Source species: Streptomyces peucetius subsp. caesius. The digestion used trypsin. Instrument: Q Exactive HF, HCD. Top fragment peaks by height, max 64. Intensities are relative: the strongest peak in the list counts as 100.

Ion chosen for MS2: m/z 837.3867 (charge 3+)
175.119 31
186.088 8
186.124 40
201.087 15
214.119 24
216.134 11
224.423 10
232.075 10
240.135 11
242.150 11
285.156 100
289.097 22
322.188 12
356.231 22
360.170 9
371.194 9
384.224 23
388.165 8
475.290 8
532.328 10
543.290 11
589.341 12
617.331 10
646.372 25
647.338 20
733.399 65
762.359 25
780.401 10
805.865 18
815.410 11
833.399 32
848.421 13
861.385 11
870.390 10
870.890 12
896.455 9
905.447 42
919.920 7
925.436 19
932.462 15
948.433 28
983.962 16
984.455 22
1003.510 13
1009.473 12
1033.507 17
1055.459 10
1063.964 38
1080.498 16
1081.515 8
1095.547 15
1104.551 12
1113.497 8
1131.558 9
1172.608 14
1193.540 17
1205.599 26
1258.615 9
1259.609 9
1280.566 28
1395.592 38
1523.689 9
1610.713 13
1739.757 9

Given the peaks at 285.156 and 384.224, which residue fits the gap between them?
It works out to 99.068, which fits valine (V) (residue mass 99.068).

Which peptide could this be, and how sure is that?
AVNVC(cam)AGVESKDSC(cam)QGDSGGPLFR, 99%

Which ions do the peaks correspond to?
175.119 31 y1
186.088 8 QG internal
186.124 40 VN-CO internal
201.087 15 ?
214.119 24 VN internal
216.134 11 SK internal
224.423 10 ?
232.075 10 C(cam)A internal
240.135 11 ?
242.150 11 ?
285.156 100 b3
289.097 22 C(cam)Q internal
322.188 12 y2
356.231 22 a4
360.170 9 ?
371.194 9 ?
384.224 23 b4
388.165 8 VC(cam)AG internal
475.290 8 ?
532.328 10 y4
543.290 11 ?
589.341 12 y5
617.331 10 ?
646.372 25 y6
647.338 20 ?
733.399 65 y7
762.359 25 y14++
780.401 10 ?
805.865 18 y15++
815.410 11 ?
833.399 32 ?
848.421 13 y8
861.385 11 y16-H2O++
870.390 10 y16++
870.890 12 y16++ M+1
896.455 9 ?
905.447 42 y9
919.920 7 y17++
925.436 19 ?
932.462 15 ?
948.433 28 y18++
983.962 16 y19++
984.455 22 ?
1003.510 13 ?
1009.473 12 ?
1033.507 17 y10
1055.459 10 y20-NH3++
1063.964 38 y20++
1080.498 16 ?
1081.515 8 ?
1095.547 15 ?
1104.551 12 ?
1113.497 8 y21++
1131.558 9 ?
1172.608 14 ?
1193.540 17 y11
1205.599 26 ?
1258.615 9 ?
1259.609 9 ?
1280.566 28 y12
1395.592 38 y13
1523.689 9 y14
1610.713 13 y15
1739.757 9 y16

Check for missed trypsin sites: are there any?
1, after K11.

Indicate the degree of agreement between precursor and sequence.
The m/z calculates to 837.3848, so the error is +2.3 ppm.

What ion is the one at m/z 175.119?
m/z 175.119 is identified as y1, representing the last residue (R), charge 1+.

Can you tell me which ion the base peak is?
That peak, m/z 285.156, is b3: the first 3 residues (AVN), charge 1+.